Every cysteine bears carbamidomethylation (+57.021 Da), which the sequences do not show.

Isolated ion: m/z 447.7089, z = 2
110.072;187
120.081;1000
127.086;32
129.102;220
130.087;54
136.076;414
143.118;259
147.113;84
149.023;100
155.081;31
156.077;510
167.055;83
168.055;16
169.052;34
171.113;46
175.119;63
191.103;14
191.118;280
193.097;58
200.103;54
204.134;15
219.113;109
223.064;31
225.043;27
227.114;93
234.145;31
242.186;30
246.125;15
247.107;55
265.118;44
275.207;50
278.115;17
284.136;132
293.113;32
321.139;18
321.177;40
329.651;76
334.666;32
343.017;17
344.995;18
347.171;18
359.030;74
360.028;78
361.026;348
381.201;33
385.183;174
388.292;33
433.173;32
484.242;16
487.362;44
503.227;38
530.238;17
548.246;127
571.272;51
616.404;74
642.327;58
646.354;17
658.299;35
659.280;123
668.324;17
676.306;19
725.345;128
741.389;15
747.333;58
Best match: FAQYTGAH 0.99
Modifications: none | Formula: C41H55N11O12 | Calculated monoisotopic mass: 893.4032 Da | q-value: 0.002 | Observed mass: 893.403 Da | Order not shown by the fragments: F1-A2
Fragment assignments: immonium F 120.081, y1 156.077, immonium Y 136.076, a2 191.118, immonium H 110.072, y4 385.183, y3 284.136, y5 548.246, y6-NH3 659.280, b2 219.113, y2 227.114, y6-H2O++ 329.651, y4++ 193.097, int YT-H2O 247.107, int AQ 200.103, int YT 265.118, y6-H2O 658.299, y6 676.306, b3 347.171, y5-H2O 530.238

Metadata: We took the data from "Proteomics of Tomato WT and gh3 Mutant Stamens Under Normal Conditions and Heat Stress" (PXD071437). The sample was sourced from Solanum lycopersicum. Conditions of this sample: strain: Micro-Tom; material: stamens from 10 mm floral buds. Protease used: trypsin. Instrument used: Q Exactive.